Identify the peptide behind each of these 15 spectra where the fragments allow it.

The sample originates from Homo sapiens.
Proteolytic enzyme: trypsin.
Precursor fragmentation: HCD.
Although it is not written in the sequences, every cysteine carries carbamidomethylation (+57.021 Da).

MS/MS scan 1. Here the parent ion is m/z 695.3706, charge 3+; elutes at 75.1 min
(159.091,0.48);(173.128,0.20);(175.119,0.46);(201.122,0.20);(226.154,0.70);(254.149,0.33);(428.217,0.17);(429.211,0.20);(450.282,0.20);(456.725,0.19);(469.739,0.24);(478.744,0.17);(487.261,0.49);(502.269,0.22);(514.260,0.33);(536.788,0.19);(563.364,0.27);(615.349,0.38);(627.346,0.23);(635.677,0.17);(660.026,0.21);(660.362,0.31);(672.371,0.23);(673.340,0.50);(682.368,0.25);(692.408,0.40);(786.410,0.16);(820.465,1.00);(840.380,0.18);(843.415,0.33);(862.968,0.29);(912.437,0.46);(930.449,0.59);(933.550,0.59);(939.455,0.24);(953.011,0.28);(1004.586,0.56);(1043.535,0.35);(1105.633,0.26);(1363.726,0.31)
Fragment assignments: 820.47 is y6, 933.55 is y7, 1004.59 is y8, 175.12 is y1, 692.41 is y5, 1363.73 is y12, 862.97 is y15^2, 563.36 is y4, 1105.63 is y9, 682.37 is y12^2, 450.28 is y3
Best match: (ac)-M(ox)AVTFIGNSTAIQELFKR, 90%
PTMs: acetylation on the N-terminus and oxidation on M1
Mass error: +6.1 ppm

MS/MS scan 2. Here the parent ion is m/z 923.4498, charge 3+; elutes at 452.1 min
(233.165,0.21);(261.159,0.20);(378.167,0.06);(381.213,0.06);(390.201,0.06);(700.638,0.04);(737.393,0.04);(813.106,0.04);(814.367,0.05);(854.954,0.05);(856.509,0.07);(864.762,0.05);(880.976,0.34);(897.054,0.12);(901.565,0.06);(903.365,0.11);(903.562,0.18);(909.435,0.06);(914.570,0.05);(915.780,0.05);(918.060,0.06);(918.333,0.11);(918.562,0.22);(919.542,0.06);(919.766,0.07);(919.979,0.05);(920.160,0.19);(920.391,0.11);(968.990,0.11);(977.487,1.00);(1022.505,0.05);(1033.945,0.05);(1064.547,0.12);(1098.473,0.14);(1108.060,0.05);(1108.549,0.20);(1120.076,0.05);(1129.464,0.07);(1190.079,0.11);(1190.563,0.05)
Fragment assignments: 977.49 is y17^2, 233.17 is a2, 261.16 is b2, 909.44 is y8, 378.17 is int DYV, 390.20 is b3, 737.39 is y6
Best match: LFEYGGFPPEANYLFLGDYVDRGK selected as M+1, 80%; or LFEYGGFPPEAN(deam)YLFLGDYVDRGK, 5%
The extra dalton could be deamidation or an isotope peak.

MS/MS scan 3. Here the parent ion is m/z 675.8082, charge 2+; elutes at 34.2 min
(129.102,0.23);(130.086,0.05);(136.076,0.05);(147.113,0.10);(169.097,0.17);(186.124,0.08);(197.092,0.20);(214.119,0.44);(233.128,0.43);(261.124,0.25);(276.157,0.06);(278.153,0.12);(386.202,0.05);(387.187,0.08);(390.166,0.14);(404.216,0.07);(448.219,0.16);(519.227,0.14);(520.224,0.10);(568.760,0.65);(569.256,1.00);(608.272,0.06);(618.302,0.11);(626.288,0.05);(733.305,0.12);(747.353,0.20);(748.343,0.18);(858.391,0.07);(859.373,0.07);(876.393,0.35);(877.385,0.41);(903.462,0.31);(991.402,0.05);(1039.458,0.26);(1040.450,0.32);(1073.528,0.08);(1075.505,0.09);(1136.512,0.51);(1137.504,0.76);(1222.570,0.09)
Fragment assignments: 569.26 is y9^2, 1137.50 is y9, 214.12 is b2, 233.13 is int PY-28, 877.39 is y7, 1040.45 is y8, 261.12 is int PY, 129.10 is y1-18, 197.09 is b2-17, 748.34 is y6, 390.17 is int PYE, 733.31 is int PYEEVD, 520.22 is y4, 147.11 is y1, 186.12 is a2, 387.19 is y3-18, 859.37 is y7-18, 276.16 is y2, 130.09 is y1-17, 136.08 is Imm-Y
Best match: VNPYEEVDQ(deam)EK, 98%
PTMs: deamidation on Q9
Mass error: +2.3 ppm

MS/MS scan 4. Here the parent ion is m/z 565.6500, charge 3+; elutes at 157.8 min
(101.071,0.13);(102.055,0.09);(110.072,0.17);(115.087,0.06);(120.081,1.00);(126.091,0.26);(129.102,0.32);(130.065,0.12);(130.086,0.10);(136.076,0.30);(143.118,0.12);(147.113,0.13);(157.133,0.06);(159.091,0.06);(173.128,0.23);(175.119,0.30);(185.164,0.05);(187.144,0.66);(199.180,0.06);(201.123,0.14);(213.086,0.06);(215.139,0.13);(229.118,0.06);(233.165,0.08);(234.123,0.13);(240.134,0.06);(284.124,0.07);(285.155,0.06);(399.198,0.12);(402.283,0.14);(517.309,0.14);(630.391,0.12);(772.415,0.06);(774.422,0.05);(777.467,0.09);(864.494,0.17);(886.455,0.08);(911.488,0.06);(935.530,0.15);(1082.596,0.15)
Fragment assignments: 120.08 is Imm-F, 175.12 is y1, 864.49 is y7, 935.53 is y8, 1082.60 is y9, 402.28 is y3, 517.31 is y4, 630.39 is y5, 777.47 is y6, 115.09 is a1
Best match: (carb)-VLNDKFASFIDKVR, 90%
PTMs: carbamylation on the N-terminus
Mass error: +7.7 ppm

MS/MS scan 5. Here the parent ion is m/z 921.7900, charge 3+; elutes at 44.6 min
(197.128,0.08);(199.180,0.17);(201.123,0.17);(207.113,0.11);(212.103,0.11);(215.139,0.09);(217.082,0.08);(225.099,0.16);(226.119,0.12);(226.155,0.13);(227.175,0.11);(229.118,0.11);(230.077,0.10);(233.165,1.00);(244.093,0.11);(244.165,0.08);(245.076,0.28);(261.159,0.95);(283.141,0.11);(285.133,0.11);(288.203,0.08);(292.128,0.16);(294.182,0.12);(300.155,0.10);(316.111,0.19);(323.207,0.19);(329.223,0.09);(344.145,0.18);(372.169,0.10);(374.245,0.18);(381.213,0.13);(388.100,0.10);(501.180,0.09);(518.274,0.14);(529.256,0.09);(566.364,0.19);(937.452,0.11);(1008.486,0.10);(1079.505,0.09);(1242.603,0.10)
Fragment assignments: 233.17 is a2, 261.16 is b2, 245.08 is int DE, 316.11 is int ADE, 374.25 is b3, 344.15 is int DEV, 199.18 is int LL-28, 201.12 is int EV-28, 225.10 is int HS, 292.13 is int YQ, 518.27 is y4, 381.21 is y3, 294.18 is y2, 244.09 is int QD, 229.12 is int EV, 285.13 is int FH, 937.45 is y8, 227.18 is int LL, 300.16 is int LAD, 372.17 is int FHS, 1008.49 is y9, 1242.60 is y11, 230.08 is int DN, 217.08 is int DE-28
Best match: LFLLADEVYQDNVYAAGSQFHSFK selected as M+1, 90%
PTMs: none

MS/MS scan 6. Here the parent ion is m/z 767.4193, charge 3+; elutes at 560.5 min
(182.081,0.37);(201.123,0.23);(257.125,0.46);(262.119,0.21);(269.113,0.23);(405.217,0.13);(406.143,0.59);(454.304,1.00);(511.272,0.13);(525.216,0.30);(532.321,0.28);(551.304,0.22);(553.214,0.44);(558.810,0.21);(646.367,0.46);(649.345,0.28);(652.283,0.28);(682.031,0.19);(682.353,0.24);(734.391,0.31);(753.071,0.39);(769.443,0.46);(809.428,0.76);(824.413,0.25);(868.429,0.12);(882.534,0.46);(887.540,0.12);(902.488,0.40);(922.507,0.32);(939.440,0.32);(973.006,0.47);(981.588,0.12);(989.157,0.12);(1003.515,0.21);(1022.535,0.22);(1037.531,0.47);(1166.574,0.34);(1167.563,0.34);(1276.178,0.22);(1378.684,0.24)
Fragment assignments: 973.01 is y17^2, 257.13 is b2, 902.49 is b8-18, 734.39 is b6, 1378.68 is b12, 682.35 is y12-17^2, 1022.54 is y18^2, 558.81 is b10-18^2, 1003.52 is b9-18, 511.27 is b9^2
Best match: (carb)-NVVHQLSVTLEDLYNGVTKK, 90%
PTMs: carbamylation on the N-terminus
Mass error: +8.2 ppm

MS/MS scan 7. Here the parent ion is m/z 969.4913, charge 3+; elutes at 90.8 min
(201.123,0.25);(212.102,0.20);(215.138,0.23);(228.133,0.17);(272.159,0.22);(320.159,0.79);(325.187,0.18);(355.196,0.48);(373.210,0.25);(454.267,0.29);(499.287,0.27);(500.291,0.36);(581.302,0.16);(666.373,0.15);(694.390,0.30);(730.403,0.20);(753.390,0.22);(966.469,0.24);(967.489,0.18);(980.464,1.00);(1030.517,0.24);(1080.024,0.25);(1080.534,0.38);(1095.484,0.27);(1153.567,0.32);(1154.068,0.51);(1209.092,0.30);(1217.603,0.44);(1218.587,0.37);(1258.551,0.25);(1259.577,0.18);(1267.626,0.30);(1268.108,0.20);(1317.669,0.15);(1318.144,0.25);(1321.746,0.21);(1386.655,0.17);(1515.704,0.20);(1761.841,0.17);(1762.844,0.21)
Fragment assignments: 980.46 is y8, 1154.07 is y19^2 isotope, 355.20 is b4-18, 1217.60 is y20^2, 1080.53 is y18^2 isotope, 1153.57 is y19^2, 1209.09 is y20-17^2, 454.27 is b5-18, 1095.48 is y9, 1258.55 is y10, 373.21 is b4, 1080.02 is y18^2, 201.12 is int TV, 1030.52 is y17^2, 966.47 is y16^2, 215.14 is int LT, 272.16 is b3, 1762.84 is y14 isotope, 1515.70 is y12, 1386.66 is y11, 228.13 is int VQ, 1761.84 is y14, 1317.67 is y22^2
Best match: SALTVQFVQGIFVEKYDPTIEDSYR selected as M+1, 90%
PTMs: none

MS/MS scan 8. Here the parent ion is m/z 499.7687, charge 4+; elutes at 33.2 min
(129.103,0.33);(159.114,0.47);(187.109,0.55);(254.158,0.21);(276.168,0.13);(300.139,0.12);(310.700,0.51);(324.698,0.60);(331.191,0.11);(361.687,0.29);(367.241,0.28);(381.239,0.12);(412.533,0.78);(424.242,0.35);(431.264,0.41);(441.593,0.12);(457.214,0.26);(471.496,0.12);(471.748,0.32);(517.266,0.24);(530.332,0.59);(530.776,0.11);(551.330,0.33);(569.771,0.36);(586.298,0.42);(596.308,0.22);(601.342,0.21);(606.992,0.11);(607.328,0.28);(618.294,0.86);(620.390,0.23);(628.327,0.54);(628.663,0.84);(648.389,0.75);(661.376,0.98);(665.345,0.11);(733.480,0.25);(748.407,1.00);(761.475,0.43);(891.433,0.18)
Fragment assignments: 618.29 is y13^2, 628.66 is y19^3 isotope, 412.53 is y13^3, 648.39 is b6, 324.70 is b6^2, 628.33 is y19^3, 761.48 is b7, 586.30 is y13-64^2, 569.77 is y12^2, 551.33 is b5, 733.48 is a7, 620.39 is a6, 601.34 is y6-64, 276.17 is b5^2, 381.24 is b7^2, 471.50 is y19^4, 665.35 is y6
Best match: LPSRPPLPGSGGSQSGAKM(ox)R, 90%
PTMs: oxidation on M19
Mass error: +6.9 ppm

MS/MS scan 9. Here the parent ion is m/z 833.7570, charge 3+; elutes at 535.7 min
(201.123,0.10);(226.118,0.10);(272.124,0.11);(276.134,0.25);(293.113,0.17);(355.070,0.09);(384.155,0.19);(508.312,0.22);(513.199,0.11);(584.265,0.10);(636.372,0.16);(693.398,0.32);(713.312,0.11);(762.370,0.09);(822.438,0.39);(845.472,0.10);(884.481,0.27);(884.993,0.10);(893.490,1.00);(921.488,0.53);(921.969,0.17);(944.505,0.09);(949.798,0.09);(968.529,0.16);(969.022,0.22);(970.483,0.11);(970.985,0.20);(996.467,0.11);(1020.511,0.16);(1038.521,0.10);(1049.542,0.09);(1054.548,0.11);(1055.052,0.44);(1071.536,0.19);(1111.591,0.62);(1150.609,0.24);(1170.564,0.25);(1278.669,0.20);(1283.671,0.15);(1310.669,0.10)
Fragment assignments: 893.49 is y17^2, 822.44 is y8, 693.40 is y7, 884.48 is y17-18^2, 1150.61 is y11, 508.31 is y4, 1278.67 is y12, 384.16 is b3, 293.11 is int YE, 636.37 is y6, 513.20 is b4, 713.31 is b6, 201.12 is int VT
Best match: GYYEVTPPTLVQTQVEGGATLFK selected as M+1, 90%
PTMs: none

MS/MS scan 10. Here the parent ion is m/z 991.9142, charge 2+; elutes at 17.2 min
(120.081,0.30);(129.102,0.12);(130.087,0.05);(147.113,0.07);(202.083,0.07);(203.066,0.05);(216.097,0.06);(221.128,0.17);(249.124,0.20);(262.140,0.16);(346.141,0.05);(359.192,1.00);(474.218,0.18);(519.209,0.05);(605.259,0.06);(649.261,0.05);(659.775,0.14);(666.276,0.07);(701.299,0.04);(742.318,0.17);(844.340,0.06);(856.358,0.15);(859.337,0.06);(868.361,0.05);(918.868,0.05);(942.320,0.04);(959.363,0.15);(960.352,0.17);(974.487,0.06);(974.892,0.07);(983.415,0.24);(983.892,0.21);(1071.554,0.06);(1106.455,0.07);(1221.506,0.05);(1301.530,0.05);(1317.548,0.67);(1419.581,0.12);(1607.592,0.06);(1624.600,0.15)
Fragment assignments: 359.19 is y3, 1317.55 is y11, 120.08 is Imm-F, 249.12 is b2, 474.22 is y4, 221.13 is a2, 742.32 is y6, 262.14 is y2, 856.36 is y7, 129.10 is y1-18, 1106.46 is y9, 666.28 is b6, 147.11 is y1, 202.08 is int SN, 605.26 is y5, 859.34 is y15-17^2, 1607.59 is b14-17, 216.10 is int NT, 918.87 is b16^2, 346.14 is b3-18, 130.09 is y1-17, 203.07 is int N(deam)S, 701.30 is y12-17^2
Best match: FTN(deam)SNTPNSYNHMDPDK, 85%; or FTNSN(deam)TPNSYNHMDPDK, 10%
Localization is not certain.
PTMs: deamidation on N3
Mass error: +1.3 ppm

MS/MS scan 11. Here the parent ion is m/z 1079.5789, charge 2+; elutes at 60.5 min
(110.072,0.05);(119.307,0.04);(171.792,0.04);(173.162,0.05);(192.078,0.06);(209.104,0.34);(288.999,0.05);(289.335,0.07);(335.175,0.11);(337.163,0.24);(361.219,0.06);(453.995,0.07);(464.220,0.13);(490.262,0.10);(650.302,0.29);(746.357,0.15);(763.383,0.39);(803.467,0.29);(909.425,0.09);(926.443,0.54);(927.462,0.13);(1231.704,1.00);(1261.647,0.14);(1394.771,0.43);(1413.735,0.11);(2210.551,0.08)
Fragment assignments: 1231.70 is y11, 926.44 is b8, 1394.77 is y12, 763.38 is b7, 209.10 is b2, 650.30 is b6, 803.47 is y7, 337.16 is b3, 746.36 is b7-17, 490.26 is y4, 909.43 is b8-17, 361.22 is y3, 110.07 is Imm-H
Best match: AHQANQLYPFAISLIESVR selected as M+1, 90%
PTMs: none

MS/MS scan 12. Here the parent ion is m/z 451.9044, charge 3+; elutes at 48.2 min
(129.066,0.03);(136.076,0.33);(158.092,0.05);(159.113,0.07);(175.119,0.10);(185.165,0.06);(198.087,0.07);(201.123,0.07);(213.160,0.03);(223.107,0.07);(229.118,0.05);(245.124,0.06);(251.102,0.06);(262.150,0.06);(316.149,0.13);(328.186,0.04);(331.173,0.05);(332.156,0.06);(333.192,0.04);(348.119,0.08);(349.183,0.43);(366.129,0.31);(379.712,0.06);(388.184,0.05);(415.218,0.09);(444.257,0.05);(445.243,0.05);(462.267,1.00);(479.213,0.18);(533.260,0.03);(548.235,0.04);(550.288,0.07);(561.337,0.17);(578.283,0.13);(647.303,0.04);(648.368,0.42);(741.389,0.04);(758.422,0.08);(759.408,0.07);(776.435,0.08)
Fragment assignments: 462.27 is y4, 349.18 is y3, 648.37 is y6, 136.08 is Imm-Y, 366.13 is b3, 479.21 is b4, 561.34 is y5, 316.15 is int SN(deam)L, 578.28 is b5, 175.12 is y1, 415.22 is int SN(deam)LV, 348.12 is b3-18, 758.42 is y7-18, 550.29 is a5, 201.12 is int LS, 223.11 is a2, 332.16 is y3-17, 262.15 is y2, 185.17 is int LV-28, 379.71 is y7-18^2, 245.12 is y2-17, 251.10 is b2, 229.12 is int N(deam)L, 331.17 is y3-18, 444.26 is y4-18, 445.24 is y4-17, 158.09 is y1-17, 328.19 is int N(deam)LV, 213.16 is int LV
Best match: YSN(deam)LVQSVLSSR, 99%
PTMs: deamidation on N3
Mass error: -1.6 ppm

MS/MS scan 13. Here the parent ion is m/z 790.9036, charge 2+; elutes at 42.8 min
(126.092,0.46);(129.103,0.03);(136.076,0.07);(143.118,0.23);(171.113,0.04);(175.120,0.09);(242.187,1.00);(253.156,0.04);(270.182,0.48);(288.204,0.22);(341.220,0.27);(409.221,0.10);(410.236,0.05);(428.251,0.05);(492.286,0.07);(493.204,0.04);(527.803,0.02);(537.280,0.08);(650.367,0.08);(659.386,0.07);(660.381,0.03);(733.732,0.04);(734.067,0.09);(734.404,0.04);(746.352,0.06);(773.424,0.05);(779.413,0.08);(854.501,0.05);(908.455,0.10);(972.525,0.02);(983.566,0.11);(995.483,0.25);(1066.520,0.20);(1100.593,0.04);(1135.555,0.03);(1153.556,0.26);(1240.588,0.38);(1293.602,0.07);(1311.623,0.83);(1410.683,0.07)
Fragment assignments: 242.19 is a2, 1311.62 is y12, 270.18 is b2, 1240.59 is y11, 341.22 is b3, 1153.56 is y10, 995.48 is y8, 143.12 is a1, 1066.52 is y9, 409.22 is y3, 908.46 is y7, 175.12 is y1, 650.37 is y5, 779.41 is y6, 537.28 is y4, 1293.60 is y12-18, 1410.68 is y13, 428.25 is b4, 171.11 is b1, 253.16 is b2-17
Best match: (ac)-KVASSASEELQSFR, 98%
PTMs: acetylation on the N-terminus
Mass error: +5.3 ppm

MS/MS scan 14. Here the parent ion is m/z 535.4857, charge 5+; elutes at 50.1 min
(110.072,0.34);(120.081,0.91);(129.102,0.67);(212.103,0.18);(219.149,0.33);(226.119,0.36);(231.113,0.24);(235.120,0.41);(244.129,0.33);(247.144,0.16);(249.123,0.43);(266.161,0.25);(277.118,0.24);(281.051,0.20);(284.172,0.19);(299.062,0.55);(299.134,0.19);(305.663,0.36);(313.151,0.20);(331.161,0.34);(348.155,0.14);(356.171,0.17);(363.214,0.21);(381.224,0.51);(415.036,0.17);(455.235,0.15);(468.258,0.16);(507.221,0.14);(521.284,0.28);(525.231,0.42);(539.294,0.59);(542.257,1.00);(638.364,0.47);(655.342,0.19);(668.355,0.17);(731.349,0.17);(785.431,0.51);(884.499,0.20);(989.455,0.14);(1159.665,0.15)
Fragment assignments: 542.26 is b5, 120.08 is Imm-F, 129.10 is y1-18, 539.29 is y5, 785.43 is y7, 381.22 is y3, 638.36 is y6, 249.12 is int FE-28, 525.23 is b5-17, 235.12 is int PH, 226.12 is b2-18, 110.07 is Imm-H, 331.16 is b3, 219.15 is int VF-28, 244.13 is b2, 521.28 is y5-18, 266.16 is y2-18, 277.12 is int FE, 363.21 is y3-18, 313.15 is b3-18, 884.50 is y8, 299.13 is int SPN, 284.17 is y2, 655.34 is b6, 212.10 is int PN, 356.17 is int AFH, 247.14 is int VF, 468.26 is y4, 1159.67 is y10, 348.16 is int FEA
Best match: DKSPNIQFEAFHVFKVFVASPHK selected as M+1, 90%
PTMs: none

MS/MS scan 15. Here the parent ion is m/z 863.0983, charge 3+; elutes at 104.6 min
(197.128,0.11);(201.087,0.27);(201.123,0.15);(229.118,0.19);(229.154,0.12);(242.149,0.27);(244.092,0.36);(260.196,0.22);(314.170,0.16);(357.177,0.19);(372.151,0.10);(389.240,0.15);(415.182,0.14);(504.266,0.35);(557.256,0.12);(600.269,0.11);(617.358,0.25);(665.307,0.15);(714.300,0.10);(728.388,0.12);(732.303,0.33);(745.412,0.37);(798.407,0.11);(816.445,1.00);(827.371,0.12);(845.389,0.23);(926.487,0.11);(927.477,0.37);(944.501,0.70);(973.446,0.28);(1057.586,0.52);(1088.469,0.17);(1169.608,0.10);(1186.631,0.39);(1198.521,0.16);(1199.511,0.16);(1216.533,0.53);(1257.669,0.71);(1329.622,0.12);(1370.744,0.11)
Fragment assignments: 816.45 is y7, 1257.67 is y11, 944.50 is y8, 1216.53 is b11, 1057.59 is y9, 1186.63 is y10, 927.48 is y8-17, 745.41 is y6, 244.09 is int QD, 504.27 is y4, 732.30 is b7, 973.45 is b9, 201.09 is int AE, 242.15 is int LQ, 845.39 is b8, 260.20 is y2, 357.18 is int DLQ, 229.12 is b2, 1088.47 is b10, 1199.51 is b11-17, 1198.52 is b11-18, 314.17 is int IAE, 201.12 is a2, 389.24 is y3, 415.18 is b4, 827.37 is b8-18, 1329.62 is b12, 728.39 is y6-17, 926.49 is y8-18, 1370.74 is y12, 372.15 is int QDQ, 1169.61 is y10-17, 714.30 is b7-18
Best match: LDGETTDLQDQIAELQAQIDELK selected as M+1, 90%
PTMs: none